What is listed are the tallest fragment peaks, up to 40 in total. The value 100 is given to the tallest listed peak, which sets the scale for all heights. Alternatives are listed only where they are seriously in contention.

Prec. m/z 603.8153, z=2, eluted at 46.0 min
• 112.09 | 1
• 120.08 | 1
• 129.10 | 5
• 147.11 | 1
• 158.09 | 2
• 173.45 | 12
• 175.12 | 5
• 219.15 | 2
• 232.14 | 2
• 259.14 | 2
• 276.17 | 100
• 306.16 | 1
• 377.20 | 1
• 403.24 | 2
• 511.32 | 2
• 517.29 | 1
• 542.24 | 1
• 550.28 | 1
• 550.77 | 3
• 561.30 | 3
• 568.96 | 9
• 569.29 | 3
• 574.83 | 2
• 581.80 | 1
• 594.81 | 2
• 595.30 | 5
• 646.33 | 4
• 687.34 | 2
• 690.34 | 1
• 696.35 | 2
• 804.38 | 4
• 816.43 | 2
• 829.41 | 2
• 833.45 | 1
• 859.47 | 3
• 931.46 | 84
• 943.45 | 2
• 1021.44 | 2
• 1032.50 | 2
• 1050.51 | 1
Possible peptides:
* VFRNEGLDTR, 99%
Elemental formula: C51H83N17O17; Monoisotopic mass: 1205.6153 Da; Explained intensity: 79%; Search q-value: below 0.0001; Observed mass: 1205.616 Da; Order not fixed by the main ion series: V1-R3, G6-L7
Fragment matches:
175.12  y1
276.17  y2
561.30  y5
690.34  y6
804.38  y7
403.24  b3
517.29  b4
646.33  b5
816.43  b7
931.46  b8
158.09  y1-NH3
259.14  y2-NH3
943.45  y8-NH3
219.15  a2
594.81  precursor-H2O 2+
595.30  precursor-NH3 2+
112.09  imm(R-NH3)
120.08  imm(F)

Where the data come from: Experimental condition: material: cell lysate; treatment: vehicle (DMSO); time: 4 h. The digesting enzyme was trypsin. The spectra were recorded on Orbitrap Fusion.